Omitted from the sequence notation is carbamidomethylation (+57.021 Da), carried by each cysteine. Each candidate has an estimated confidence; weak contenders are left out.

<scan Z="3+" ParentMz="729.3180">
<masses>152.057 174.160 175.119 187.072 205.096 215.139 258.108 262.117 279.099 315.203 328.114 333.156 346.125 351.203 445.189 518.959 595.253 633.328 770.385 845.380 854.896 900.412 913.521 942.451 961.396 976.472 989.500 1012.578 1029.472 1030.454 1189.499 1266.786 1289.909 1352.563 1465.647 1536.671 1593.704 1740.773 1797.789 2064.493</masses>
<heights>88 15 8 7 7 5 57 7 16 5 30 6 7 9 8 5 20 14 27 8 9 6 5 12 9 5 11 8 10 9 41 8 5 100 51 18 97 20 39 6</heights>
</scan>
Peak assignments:
1352.563,y13+
1593.704,y16+
258.108,b3+
1465.647,y14+
1189.499,y12+
1797.789,y18+
770.385,y8+
595.253,y12++
1740.773,y17+
1536.671,y15+
633.328,y7+
1029.472,y11+
175.119,y1+
205.096,internal GF
262.117,internal GFG
187.072,internal GE
333.156,internal GFGA
Candidates, best first:
1) AGEMGFGAIYCSGDHGGSGLSR (99%)
Calculated mass: 2184.9317 Da
Precursor mass error: +0.2 ppm
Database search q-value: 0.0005
Measured neutral mass: 2184.932 Da
Residues the ladder does not order: A1-E3, S12-D14, G16-S21

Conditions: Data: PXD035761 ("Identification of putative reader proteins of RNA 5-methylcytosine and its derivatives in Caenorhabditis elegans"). Sampled organism(s): Caenorhabditis elegans. Conditions of this sample: material: whole worm lysate, RNA bait pulldown; time: gravid adult; medium: NGM plates with E. coli HB101. Protease: trypsin. For these measurements the instrument was Q Exactive. Peaks come from MaxQuant's processed lists, in which most multiply charged fragments are given as 1+.